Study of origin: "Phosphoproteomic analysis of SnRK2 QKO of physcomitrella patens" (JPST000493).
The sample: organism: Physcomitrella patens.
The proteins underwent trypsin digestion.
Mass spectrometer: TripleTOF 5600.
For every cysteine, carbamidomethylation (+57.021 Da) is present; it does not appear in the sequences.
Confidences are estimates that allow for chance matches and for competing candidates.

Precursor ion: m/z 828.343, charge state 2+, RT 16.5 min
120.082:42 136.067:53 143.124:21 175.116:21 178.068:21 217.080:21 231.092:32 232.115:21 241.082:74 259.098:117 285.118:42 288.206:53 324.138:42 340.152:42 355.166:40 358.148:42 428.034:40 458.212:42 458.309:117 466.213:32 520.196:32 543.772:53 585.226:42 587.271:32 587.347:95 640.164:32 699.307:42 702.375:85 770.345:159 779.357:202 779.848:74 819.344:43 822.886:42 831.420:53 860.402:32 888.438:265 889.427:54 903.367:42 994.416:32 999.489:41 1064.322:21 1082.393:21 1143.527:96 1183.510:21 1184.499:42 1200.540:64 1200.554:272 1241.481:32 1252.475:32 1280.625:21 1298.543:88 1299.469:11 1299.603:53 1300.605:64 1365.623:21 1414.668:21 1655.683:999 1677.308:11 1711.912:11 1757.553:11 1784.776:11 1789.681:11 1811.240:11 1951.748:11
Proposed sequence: EEVGGS(ph)EGEDEGLLR - near certain
Modifications: phosphorylation on S6; Chemical formula: C63H103N18O32P; Calculated monoisotopic mass: 1654.6723 Da; Neutral mass: 1654.671 Da; Stretches of unproven order: S6-E7, G12-L13
Assigned peaks:
175.116 → y1
241.082 → b2-H2O
288.206 → y2
340.152 → b3-H2O
458.309 → y4
587.347 → y5
699.307 → y13(2+)
702.375 → y6
779.357 → precursor-H3PO4(2+)
819.344 → precursor-H2O(2+)
831.420 → y7
888.438 → y8
999.489 → y9-H2O
1143.527 → y11-H3PO4
1184.499 → y10
1200.554 → y12-H3PO4
1241.481 → y11
1298.543 → y12
1299.603 → y13-H3PO4
1300.605 → y13-H3PO4 iso1
1655.683 → precursor